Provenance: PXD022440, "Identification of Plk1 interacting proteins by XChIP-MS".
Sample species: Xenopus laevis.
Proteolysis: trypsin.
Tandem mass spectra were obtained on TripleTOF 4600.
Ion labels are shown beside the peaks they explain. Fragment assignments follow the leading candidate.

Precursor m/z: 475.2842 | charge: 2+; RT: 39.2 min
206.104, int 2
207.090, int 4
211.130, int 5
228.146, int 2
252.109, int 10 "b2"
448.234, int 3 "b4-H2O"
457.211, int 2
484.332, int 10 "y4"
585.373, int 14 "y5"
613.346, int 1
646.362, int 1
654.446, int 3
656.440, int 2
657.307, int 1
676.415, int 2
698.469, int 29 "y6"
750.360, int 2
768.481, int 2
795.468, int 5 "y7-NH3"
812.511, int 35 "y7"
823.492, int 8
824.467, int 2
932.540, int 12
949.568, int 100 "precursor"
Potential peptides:
* HNLTPLVR, very strong
Calculated mass: 948.5505 Da | Explained intensity: 80%